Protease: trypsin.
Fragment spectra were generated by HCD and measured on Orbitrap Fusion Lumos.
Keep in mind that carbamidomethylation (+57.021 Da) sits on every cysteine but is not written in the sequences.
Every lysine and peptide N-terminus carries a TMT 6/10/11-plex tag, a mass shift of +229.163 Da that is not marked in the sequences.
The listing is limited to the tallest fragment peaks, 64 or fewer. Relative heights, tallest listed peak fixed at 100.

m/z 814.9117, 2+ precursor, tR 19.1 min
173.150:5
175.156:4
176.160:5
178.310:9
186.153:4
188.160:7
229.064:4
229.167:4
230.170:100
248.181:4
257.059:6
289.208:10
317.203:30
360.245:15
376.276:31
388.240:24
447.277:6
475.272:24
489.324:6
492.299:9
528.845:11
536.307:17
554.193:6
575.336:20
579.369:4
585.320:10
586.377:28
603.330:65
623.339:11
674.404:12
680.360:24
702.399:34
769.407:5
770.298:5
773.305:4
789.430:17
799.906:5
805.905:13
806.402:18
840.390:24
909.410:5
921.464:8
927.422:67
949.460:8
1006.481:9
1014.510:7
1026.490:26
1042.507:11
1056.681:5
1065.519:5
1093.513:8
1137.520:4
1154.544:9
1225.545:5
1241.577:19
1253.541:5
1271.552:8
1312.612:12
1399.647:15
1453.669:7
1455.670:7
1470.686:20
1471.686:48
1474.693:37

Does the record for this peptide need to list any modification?
No, there is none to report.

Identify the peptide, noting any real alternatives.
SASQVSCGSCK, confident

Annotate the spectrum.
{"230.170": "cleaved tag", "289.208": "a1", "317.203": "b1", "360.245": "a2", "376.276": "y1", "388.240": "b2", "447.277": "a3", "475.272": "b3", "536.307": "y2", "575.336": "a4", "585.320": "b4-H2O", "603.330": "b4", "623.339": "y3", "674.404": "a5", "680.360": "y4", "702.399": "b5", "789.430": "b6", "805.905": "precursor-H2O++", "806.402": "precursor-NH3++", "840.390": "y5", "909.410": "y6-H2O", "921.464": "a7", "927.422": "y6", "949.460": "b7", "1006.481": "b8", "1026.490": "y7", "1065.519": "a9", "1093.513": "b9", "1137.520": "y8-NH3", "1154.544": "y8", "1225.545": "a10", "1241.577": "y9", "1253.541": "b10", "1312.612": "y10"}